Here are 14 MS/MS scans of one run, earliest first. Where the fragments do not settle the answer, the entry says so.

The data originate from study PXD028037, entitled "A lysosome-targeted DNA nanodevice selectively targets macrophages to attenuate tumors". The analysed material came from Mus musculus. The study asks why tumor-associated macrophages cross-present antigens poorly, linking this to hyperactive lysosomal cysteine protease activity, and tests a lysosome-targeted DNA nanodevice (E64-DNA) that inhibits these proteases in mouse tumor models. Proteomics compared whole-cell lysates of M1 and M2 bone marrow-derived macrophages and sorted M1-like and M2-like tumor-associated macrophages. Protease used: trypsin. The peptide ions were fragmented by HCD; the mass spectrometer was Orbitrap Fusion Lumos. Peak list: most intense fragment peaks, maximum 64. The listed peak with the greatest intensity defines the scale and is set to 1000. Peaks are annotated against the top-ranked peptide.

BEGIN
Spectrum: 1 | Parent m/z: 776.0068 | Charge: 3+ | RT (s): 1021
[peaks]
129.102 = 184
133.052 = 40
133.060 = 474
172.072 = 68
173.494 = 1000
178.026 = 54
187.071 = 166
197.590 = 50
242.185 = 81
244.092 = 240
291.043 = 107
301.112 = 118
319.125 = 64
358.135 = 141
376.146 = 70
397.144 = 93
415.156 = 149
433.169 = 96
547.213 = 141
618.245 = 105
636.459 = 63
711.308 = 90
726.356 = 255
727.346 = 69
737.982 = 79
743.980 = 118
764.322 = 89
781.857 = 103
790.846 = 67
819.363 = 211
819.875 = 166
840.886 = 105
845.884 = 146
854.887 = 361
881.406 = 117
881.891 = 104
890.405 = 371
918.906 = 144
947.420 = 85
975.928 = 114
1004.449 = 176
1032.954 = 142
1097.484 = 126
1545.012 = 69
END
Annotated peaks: {"133.060": "y1", "890.405": "b21++", "854.887": "b20++", "244.092": "y2-H2O", "819.363": "b19++", "1004.449": "b25++", "187.071": "int GE", "415.156": "y5-H2O", "845.884": "b20-H2O++", "918.906": "b22++", "1032.954": "b26++", "547.213": "y7", "358.135": "y4-H2O", "1097.484": "b27++", "301.112": "y3-H2O", "881.406": "b21-H2O++", "975.928": "b24++", "618.245": "y8", "881.891": "b21-NH3++", "781.857": "b18-H2O++", "433.169": "y5", "947.420": "b23++", "242.185": "b2", "376.146": "y4", "172.072": "int GGG", "790.846": "b18++", "319.125": "y3"}
Putative peptide: LKTENAGDQHGGGGGGGSGAAGGGGGEN, probability 0.90
Error: +0.8 ppm
Protein: Heterogeneous nuclear ribonucleoprotein L (Hnrnpl, Q8R081)
Protein's organism: Mus musculus

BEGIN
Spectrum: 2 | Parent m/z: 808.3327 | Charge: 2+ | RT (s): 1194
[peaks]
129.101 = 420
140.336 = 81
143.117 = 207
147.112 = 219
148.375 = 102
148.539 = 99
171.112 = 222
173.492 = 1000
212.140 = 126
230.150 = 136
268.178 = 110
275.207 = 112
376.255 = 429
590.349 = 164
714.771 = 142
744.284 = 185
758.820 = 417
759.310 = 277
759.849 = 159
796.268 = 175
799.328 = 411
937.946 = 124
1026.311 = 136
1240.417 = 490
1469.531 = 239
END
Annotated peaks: {"1240.417": "b11", "376.255": "y3", "129.101": "y1-H2O", "799.328": "precursor-H2O++", "171.112": "b2", "147.112": "y1", "143.117": "a2", "590.349": "y5", "714.771": "y12-NH3++", "230.150": "int TK", "1026.311": "b9", "212.140": "int TK-H2O", "275.207": "y2"}
Putative peptide: VAEDDEDDDVDTKK + a sodium ion in place of a proton (+21.982 Da) (site open), probability 0.40 or other, probability 0.60

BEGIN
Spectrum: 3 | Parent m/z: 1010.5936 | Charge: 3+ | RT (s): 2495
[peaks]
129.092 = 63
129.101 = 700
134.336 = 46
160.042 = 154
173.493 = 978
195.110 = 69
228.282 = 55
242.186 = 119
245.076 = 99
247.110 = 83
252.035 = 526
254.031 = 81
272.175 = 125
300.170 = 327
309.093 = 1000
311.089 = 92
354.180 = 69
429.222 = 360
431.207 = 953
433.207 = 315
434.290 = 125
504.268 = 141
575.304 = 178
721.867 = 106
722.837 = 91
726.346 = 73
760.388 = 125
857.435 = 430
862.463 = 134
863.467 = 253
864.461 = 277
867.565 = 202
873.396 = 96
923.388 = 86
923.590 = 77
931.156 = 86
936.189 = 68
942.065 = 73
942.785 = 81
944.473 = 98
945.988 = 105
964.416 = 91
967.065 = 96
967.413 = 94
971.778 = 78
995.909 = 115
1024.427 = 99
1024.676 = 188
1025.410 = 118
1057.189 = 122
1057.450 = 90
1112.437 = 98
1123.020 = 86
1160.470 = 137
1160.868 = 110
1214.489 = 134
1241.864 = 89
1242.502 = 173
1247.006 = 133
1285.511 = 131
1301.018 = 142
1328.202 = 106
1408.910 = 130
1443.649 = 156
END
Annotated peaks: {"129.101": "y1-H2O", "857.435": "b8", "433.207": "b4", "760.388": "b7", "242.186": "y2-H2O"}
Putative peptide: TMTVVLDPKRSNAINIGLTTLPPVHVIK at M+2, probability 0.25 or LLTQIGVGVTLRAALFVAPC(cam)LFLIKC(cam)R, probability 0.10 or other, probability 0.65
More than one sequence is compatible with the scan.

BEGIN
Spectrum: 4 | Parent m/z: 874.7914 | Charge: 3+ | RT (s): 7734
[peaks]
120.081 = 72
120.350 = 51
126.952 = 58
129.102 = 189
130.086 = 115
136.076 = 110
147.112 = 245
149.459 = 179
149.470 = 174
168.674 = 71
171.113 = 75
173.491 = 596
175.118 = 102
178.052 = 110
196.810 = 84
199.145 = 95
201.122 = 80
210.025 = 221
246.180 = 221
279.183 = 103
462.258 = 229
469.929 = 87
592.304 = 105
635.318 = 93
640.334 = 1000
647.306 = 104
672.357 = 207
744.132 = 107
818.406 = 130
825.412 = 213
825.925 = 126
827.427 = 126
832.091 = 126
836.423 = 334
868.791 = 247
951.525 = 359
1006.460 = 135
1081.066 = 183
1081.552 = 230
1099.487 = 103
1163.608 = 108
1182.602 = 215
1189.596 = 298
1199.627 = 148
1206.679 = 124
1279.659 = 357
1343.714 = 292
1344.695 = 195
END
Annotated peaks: {"640.334": "y11++", "951.525": "b9", "1279.659": "y11", "836.423": "y15++", "1343.714": "b13", "868.791": "precursor-H2O+++", "147.112": "y1", "462.258": "y4", "246.180": "y2", "1182.602": "y10", "825.412": "y7", "672.357": "b13++", "129.102": "y1-H2O", "1081.066": "b20++", "827.427": "y15-H2O++", "832.091": "y23+++", "130.086": "y1-NH3", "1163.608": "y21++", "279.183": "b3-H2O", "120.081": "imm. F"}
Putative peptide: KPADLQNLAPGTHPPFITFN(deam)SEVK, probability 0.85 or other, probability 0.15
Error: +1.3 ppm
Protein: Chloride intracellular channel protein 4 (Clic4, Q9QYB1)
Protein's organism: Mus musculus

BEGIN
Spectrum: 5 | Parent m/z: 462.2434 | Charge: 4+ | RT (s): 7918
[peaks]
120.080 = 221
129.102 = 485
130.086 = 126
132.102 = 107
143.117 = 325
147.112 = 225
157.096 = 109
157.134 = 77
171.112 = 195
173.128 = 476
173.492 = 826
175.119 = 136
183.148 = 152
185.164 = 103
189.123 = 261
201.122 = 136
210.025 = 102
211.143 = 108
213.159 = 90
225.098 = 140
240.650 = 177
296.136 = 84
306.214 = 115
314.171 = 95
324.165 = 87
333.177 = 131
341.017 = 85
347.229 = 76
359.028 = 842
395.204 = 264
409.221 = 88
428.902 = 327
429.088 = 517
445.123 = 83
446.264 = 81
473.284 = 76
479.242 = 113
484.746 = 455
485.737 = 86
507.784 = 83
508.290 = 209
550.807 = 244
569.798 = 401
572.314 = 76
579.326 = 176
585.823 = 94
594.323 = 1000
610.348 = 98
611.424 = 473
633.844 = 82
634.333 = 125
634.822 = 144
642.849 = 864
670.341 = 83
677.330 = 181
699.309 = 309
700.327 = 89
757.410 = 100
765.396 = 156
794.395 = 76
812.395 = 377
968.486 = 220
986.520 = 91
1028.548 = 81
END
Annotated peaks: no ion series assigned
Putative peptide: no peptide assigned

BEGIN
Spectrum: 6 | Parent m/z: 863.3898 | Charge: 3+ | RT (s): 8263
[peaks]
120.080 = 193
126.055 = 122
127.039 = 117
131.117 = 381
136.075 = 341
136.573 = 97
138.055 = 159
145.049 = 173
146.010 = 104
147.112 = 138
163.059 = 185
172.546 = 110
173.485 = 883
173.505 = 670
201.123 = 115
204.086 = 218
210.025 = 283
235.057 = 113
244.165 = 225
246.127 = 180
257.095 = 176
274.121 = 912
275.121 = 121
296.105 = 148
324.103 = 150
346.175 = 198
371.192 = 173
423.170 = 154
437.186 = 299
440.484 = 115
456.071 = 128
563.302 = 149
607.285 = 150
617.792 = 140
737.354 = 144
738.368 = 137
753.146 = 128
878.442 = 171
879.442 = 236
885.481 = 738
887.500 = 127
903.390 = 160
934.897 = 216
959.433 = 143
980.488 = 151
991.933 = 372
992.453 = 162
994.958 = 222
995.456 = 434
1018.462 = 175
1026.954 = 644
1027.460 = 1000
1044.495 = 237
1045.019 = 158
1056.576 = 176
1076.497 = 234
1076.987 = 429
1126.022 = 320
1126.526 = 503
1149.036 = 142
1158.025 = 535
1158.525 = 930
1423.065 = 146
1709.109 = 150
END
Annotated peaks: {"1027.460": "y19++ 13C", "1158.525": "y21++ 13C", "274.121": "b2", "1026.954": "y19++", "1158.025": "y21++", "1126.526": "y21-CH4SO++ 13C", "995.456": "y19-CH4SO++ 13C", "136.075": "imm. Y", "1126.022": "y21-CH4SO++", "437.186": "b3", "1044.495": "y20-CH4SO++", "879.442": "y9", "1076.497": "y20++", "994.958": "y19-CH4SO++", "934.897": "y17++", "120.080": "imm. F", "246.127": "a2", "423.170": "int C(cam)YV", "980.488": "y10", "607.285": "b5", "563.302": "y5", "737.354": "y7", "1149.036": "y21-H2O++", "147.112": "y1"}
Putative peptide: LC(cam)YVALDFEQEM(ox)ATAASSSSLEK with a sodium ion in place of a proton (+21.982 Da) (unlocalised), probability 0.40 or other, probability 0.60

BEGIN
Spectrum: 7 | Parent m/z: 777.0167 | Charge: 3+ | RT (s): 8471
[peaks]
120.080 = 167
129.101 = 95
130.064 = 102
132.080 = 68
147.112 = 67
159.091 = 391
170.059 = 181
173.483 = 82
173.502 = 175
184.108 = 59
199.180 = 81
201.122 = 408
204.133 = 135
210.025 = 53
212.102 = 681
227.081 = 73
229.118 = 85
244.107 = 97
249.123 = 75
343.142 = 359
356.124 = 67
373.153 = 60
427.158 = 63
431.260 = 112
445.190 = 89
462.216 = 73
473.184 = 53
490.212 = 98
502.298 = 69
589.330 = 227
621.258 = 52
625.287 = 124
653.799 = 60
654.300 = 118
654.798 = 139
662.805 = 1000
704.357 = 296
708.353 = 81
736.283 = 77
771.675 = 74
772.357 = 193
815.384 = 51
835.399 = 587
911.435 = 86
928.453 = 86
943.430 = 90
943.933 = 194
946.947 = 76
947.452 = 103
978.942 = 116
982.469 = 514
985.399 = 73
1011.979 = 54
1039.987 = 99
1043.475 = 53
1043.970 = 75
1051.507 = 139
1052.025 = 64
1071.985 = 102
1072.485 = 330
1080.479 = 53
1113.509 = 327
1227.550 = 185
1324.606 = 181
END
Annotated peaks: {"212.102": "y3++", "159.091": "imm. W", "943.933": "y17++ 13C", "772.357": "y6", "1227.550": "y11-H2O", "120.080": "imm. F", "625.287": "y5", "978.942": "y18++", "947.452": "y18-CH4SO++ 13C", "1071.985": "y20++", "1039.987": "y20-CH4SO++", "244.107": "b2", "129.101": "y1-H2O", "943.430": "y17++", "928.453": "y8", "911.435": "y8-NH3", "946.947": "y18-CH4SO++", "1043.970": "y19++ 13C", "985.399": "b9", "147.112": "y1", "373.153": "b3", "1043.475": "y19++"}
Putative peptide: WGEAGAEYVVESTGVFTTM(ox)EK, carrying a sodium ion in place of a proton (+21.982 Da) at an undetermined site, probability 0.90

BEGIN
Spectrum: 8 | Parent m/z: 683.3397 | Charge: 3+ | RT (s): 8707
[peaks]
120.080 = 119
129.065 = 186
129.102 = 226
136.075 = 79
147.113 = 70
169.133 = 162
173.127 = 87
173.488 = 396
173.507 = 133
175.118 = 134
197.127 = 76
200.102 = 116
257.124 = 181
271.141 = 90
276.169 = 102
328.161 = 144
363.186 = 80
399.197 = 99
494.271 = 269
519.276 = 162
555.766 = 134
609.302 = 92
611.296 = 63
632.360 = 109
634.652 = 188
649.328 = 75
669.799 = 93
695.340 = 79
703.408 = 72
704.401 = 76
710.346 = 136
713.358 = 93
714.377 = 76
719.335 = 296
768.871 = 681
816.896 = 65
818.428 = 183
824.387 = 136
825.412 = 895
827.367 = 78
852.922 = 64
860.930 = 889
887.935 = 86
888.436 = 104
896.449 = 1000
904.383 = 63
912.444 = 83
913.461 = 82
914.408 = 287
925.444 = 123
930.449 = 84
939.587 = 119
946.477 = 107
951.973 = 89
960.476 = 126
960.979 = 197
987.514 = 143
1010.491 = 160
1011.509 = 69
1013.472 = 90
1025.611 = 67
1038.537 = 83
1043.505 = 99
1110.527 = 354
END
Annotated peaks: {"896.449": "y16++", "825.412": "y14++", "860.930": "y15++", "768.871": "y13++", "719.335": "y12++", "494.271": "y4", "960.979": "y17++ 13C", "129.065": "b2", "257.124": "b3", "1010.491": "b10", "328.161": "b4", "824.387": "y7", "710.346": "y6", "175.118": "y1", "960.476": "y17++", "925.444": "y8", "120.080": "imm. F", "200.102": "int AQ", "888.436": "y16-NH3++ 13C", "399.197": "b5", "669.799": "y11++", "609.302": "y5", "271.141": "int AQA", "951.973": "y17-NH3++", "887.935": "y16-NH3++", "136.075": "imm. Y", "816.896": "y14-NH3++"}
Putative peptide: GAQAAIVVYDITNTDTFAR with a sodium ion in place of a proton (+21.982 Da) (unlocalised), probability 0.90
Protein: Ras-related protein Rab-5C (Rab5c, P35278)
Protein's organism: Mus musculus

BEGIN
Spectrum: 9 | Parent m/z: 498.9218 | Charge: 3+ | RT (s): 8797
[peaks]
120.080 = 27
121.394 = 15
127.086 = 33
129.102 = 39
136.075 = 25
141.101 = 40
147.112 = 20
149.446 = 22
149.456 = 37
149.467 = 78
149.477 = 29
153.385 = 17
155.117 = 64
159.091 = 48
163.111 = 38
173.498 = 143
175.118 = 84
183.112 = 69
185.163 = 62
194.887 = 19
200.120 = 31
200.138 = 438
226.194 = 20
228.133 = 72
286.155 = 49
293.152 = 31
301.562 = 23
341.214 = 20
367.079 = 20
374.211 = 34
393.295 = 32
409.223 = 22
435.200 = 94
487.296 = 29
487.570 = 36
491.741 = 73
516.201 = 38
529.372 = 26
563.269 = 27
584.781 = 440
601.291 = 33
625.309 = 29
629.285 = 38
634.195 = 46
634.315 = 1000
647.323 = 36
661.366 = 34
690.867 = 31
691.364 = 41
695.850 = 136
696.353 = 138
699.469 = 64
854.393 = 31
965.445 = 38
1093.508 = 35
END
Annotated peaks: {"634.315": "y10++", "584.781": "y9++", "200.138": "a2", "435.200": "y7++", "175.118": "y1", "491.741": "y8++", "228.133": "b2", "286.155": "y2-NH3", "159.091": "imm. W", "691.364": "y11++ 13C", "965.445": "y8-NH3", "647.323": "y5", "374.211": "y3", "690.867": "y11++", "625.309": "y10-H2O++", "487.296": "y4"}
Putative peptide: NIVWIAEC(cam)IAQR + a sodium ion in place of a proton (+21.982 Da) (site open), probability 0.90
Protein: V-type proton ATPase subunit d 1 (Atp6v0d1, P51863)
Protein's organism: Mus musculus

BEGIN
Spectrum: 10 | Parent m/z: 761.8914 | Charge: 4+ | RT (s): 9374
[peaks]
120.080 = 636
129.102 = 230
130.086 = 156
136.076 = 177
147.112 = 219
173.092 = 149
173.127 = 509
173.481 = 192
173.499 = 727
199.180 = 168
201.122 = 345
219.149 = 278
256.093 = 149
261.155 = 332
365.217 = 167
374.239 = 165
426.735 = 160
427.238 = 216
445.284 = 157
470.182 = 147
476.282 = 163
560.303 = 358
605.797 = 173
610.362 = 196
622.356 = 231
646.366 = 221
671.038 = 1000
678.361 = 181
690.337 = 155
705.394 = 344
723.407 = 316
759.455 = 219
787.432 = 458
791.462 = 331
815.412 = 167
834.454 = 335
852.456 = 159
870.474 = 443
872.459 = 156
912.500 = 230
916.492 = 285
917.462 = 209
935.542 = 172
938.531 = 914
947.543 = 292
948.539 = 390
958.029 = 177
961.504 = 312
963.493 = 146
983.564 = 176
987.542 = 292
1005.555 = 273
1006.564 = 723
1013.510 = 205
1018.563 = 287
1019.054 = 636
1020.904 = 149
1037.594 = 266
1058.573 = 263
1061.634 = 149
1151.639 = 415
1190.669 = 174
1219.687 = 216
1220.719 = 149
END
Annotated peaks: {"120.080": "imm. F", "173.127": "a2", "787.432": "y7", "560.303": "y5", "201.122": "b2", "705.394": "b8-H2O", "261.155": "y2", "723.407": "b8", "987.542": "y9", "1058.573": "y10", "129.102": "y1-H2O", "147.112": "y1", "365.217": "int VPPA", "374.239": "y3", "130.086": "y1-NH3"}
Putative peptide: TVPPAVTGVTFLSGGQSEEEASINLN(deam)AINK, probability 0.85 or other, probability 0.15
Error: +0.5 ppm
Protein: Fructose-bisphosphate aldolase A (Aldoa, P05064)
Protein's organism: Mus musculus

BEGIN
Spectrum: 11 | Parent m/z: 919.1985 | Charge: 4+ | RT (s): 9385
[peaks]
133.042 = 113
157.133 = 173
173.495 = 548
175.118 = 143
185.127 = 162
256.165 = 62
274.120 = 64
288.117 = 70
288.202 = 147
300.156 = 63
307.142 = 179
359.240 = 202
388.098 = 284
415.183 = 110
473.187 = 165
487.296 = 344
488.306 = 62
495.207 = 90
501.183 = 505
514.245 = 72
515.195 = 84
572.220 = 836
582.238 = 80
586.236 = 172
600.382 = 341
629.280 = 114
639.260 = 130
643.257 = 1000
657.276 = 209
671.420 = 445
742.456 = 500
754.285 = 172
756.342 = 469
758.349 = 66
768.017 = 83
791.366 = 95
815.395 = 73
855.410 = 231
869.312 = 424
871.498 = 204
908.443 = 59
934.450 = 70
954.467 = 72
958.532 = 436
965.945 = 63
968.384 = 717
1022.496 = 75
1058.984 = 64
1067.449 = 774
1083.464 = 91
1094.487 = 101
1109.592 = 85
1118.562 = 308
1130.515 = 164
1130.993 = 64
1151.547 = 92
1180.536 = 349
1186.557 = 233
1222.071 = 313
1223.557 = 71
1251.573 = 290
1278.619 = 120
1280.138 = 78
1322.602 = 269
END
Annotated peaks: {"742.456": "y7", "671.420": "y6", "958.532": "y9", "487.296": "y4", "600.382": "y5", "1222.071": "b24++", "1118.562": "y10", "1186.557": "b23++", "871.498": "y8", "359.240": "y3", "157.133": "a2", "185.127": "b2", "288.202": "y2", "175.118": "y1", "1278.619": "b25++", "629.280": "b6", "133.042": "imm. C(cam)", "415.183": "b4", "1094.487": "b21++", "791.366": "b23+++", "1151.547": "b11-H2O", "514.245": "b5", "288.117": "int SEA", "300.156": "b3", "256.165": "int LAA"}
Putative peptide: LADDVDLEQVAN(deam)ETHGHVGADLAALC(cam)SEAALQAIR, probability 0.90 or LADDVDLEQ(deam)VANETHGHVGADLAALC(cam)SEAALQAIR, probability 0.05
Positional isomers that this scan does not fully resolve.
Error: -1.1 ppm
Protein: Transitional endoplasmic reticulum ATPase (Vcp, Q01853)
Protein's organism: Mus musculus

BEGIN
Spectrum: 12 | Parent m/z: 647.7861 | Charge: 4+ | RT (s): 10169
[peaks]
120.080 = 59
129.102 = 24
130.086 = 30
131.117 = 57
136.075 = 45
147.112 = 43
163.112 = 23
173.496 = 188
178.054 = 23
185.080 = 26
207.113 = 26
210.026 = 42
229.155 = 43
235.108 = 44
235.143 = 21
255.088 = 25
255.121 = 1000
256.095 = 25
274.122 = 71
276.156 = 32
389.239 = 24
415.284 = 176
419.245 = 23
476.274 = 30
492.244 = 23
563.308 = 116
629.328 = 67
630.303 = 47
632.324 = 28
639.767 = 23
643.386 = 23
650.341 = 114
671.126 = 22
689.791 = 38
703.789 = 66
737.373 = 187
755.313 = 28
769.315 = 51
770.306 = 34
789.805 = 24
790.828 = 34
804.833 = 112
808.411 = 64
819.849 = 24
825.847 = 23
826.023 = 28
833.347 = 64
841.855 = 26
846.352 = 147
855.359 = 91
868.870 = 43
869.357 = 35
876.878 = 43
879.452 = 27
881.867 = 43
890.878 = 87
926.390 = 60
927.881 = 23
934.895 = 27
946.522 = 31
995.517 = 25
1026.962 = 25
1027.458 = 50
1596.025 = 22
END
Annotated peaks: {"737.373": "y7", "563.308": "y5", "650.341": "y6", "274.122": "b2", "808.411": "y8", "120.080": "imm. F", "136.075": "imm. Y", "147.112": "y1", "276.156": "y2", "476.274": "y4", "130.086": "y1-NH3", "632.324": "y6-H2O", "879.452": "y9", "389.239": "y3", "129.102": "y1-H2O"}
Putative peptide: LC(cam)Y(ph)VALGFEQEM(ox)ATAASSSSLEK, probability 0.85 or other, probability 0.15
Error: -2.7 ppm
Protein: Actin, cytoplasmic 1 (Actb, Q3TIJ9)
Protein's organism: Mus musculus

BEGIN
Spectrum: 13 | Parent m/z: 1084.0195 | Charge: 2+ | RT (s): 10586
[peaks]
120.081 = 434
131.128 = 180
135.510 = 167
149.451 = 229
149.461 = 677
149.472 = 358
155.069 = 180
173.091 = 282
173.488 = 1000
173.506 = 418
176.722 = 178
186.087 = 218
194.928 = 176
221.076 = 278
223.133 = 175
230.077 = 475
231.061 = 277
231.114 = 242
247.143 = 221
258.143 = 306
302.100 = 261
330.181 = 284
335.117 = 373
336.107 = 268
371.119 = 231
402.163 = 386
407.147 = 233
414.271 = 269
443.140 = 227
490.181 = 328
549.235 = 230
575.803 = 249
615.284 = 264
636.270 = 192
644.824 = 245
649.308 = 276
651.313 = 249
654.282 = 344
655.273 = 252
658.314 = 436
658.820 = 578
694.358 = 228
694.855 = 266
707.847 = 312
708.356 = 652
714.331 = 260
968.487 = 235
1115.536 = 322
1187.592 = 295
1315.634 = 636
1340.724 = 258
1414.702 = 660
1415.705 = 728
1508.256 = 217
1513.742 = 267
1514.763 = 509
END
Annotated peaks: {"1415.705": "b13 13C", "1414.702": "b13", "1315.634": "b12", "658.820": "b12++ 13C", "658.314": "b12++", "120.081": "imm. F", "402.163": "int TAND", "335.117": "y3", "654.282": "y6", "490.181": "y5-NH3", "1115.536": "b10", "707.847": "b13++", "258.143": "b3", "221.076": "y2", "649.308": "b12-H2O++", "1513.742": "b14", "968.487": "b9", "636.270": "y6-H2O"}
Putative peptide: SLGISPFHEFAEVVFTANDS, probability 0.85 or other, probability 0.15
Error: -1.2 ppm
Protein: Transthyretin (TTR, O46375)
Protein's organism: Bos taurus

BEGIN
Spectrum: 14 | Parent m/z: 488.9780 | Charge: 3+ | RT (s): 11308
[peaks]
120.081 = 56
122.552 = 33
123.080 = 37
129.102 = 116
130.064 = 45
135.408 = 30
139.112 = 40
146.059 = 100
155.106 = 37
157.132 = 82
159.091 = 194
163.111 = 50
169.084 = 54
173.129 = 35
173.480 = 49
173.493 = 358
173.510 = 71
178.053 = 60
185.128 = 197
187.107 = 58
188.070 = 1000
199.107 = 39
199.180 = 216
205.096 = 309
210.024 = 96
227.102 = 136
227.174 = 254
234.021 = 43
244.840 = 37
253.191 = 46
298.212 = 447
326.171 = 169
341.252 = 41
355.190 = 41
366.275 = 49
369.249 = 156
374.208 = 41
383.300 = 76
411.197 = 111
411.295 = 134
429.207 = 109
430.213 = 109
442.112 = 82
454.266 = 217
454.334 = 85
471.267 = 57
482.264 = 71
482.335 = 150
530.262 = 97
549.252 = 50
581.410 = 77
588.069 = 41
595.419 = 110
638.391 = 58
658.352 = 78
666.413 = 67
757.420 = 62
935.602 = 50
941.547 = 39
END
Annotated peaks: {"298.212": "b3", "205.096": "y1", "227.174": "b2", "454.266": "int VKPE", "199.180": "a2", "159.091": "imm. W", "326.171": "int PEV", "369.249": "int ALLA", "411.295": "b4", "595.419": "b6", "530.262": "y4", "658.352": "y5", "383.300": "a4", "757.420": "y6", "341.252": "int LVK", "941.547": "y8"}
Putative peptide: LLALLALVKPEVW, probability 0.99
Error: +0.4 ppm
Protein: Proteasome activator complex subunit 2 (Psme2, P97372)
Protein's organism: Mus musculus